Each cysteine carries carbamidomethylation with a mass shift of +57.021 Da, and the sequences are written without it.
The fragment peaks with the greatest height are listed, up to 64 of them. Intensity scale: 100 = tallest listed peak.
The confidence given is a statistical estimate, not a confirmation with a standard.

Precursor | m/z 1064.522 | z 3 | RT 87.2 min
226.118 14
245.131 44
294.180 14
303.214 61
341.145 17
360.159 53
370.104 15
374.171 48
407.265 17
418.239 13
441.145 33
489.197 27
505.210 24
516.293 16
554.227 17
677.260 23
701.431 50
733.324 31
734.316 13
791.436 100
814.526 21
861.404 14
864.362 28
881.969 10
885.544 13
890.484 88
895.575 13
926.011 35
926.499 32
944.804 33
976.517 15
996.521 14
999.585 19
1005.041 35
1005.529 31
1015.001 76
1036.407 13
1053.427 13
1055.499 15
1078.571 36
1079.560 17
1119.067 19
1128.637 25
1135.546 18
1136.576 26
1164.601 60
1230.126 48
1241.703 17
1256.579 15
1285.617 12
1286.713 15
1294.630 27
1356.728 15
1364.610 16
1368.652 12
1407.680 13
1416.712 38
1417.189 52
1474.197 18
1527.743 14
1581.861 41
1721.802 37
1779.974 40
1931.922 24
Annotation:
mz,ion
303.214,y2+ +KR
418.239,y3+ +D
701.431,y6+ +GLL
814.526,y7+ +I
885.544,y8+ +A
999.585,y9+ +N
1128.637,y10+ +E
1241.703,y11+ +I
1356.728,y12+ +D
1581.861,y14+ +PQ
791.436,y14++
1779.974,y16+ +PT
890.484,y16++
926.011,y17++ +A
976.517,y18++ +T
1005.041,y19++ +G
1078.571,y20++ +F
1164.601,y22++ +GD
1230.126,y23++ +M
1294.630,y24++ +E
1416.712,y26++ +PF
944.804,y26+++
1474.197,y27++ +D
245.131,b2+ +ML
360.159,b3+ +D
733.324,b6+ +PFE
864.362,b7+ +M
1036.407,b9+ +GD
881.969,y16-NH3++
996.521,y19-NH3++
1285.617,y24-H2O++
1407.680,y26-H2O++
226.118,internal-PQ
341.145,internal-PQD
374.171,internal-PFE
489.197,internal-DPFE
505.210,internal-PFEM
677.260,internal-PFEMGD
Assignment: MLDPFEMGDFGTAPTPQDIENAIGLLDKR (confidence 99%)
PTMs: none
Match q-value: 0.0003
Protein: PID domain-containing protein (PSYICH_LOCUS6145, A0A9P0CLB6)
Species: Psylliodes chrysocephalus
Observed mass: 3190.544 Da

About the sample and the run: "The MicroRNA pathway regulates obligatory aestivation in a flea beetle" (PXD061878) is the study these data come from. Species sampled: Psylliodes chrysocephalus. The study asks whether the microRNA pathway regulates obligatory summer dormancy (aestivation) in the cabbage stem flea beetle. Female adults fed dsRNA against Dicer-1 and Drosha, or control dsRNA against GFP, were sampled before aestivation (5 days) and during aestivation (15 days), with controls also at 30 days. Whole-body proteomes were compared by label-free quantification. Conditions of this sample: material: whole body, adult females (pool of 4). enzyme=trypsin. The fragmentation method was HCD, and the measurements were made on Q Exactive.